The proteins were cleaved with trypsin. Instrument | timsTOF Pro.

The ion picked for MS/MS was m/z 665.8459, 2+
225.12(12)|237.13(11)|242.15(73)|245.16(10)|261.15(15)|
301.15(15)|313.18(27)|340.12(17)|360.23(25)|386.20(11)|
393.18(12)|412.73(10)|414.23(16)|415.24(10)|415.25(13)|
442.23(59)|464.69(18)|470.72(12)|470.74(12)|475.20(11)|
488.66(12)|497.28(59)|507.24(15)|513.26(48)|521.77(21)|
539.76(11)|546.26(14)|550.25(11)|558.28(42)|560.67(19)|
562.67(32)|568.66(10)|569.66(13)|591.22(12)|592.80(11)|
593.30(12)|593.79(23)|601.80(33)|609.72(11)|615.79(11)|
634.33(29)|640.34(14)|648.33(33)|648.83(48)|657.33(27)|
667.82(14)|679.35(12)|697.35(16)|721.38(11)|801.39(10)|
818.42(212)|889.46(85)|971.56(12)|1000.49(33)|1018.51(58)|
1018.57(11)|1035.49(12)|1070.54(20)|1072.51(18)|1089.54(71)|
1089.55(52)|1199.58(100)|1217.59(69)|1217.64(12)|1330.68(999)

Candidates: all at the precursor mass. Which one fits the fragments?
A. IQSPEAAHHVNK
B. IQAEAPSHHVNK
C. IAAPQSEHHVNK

The answer is IQAEAPSHHVNK, option B. How many b and y ions match? 10 for A, 17 for B and 8 for C.

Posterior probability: 0.99
Explained peaks:
| m/z | ion |
|---|---|
| 261.15 | y(2) +NK |
| 360.23 | y(3) +V |
| 497.28 | y(4) +H |
| 634.33 | y(5) +H |
| 721.38 | y(6) +S |
| 818.42 | y(7) +P |
| 889.46 | y(8) +A |
| 1018.51 | y(9) +E |
| 1089.54 | y(10) +A |
| 1217.59 | y(11) +Q |
| 242.15 | b(2) +IQ |
| 313.18 | b(3) +A |
| 442.23 | b(4) +E |
| 513.26 | b(5) +A |
| 697.35 | b(7) +PS |
| 1070.54 | b(10) +HHV |
| 592.80 | b(11)²⁺ +N |
| 801.39 | y(7)-NH3 |
| 1000.49 | y(9)-H2O |
| 1072.51 | y(10)-NH3 |
| 1199.58 | y(11)-H2O |
| 593.30 | b(6)-NH3 |
| 679.35 | b(7)-H2O |
| 657.33 | precursor-NH3²⁺ |
| 1330.68 | precursor |
| 393.18 | internal APSH |
| 558.28 | internal PSHHV |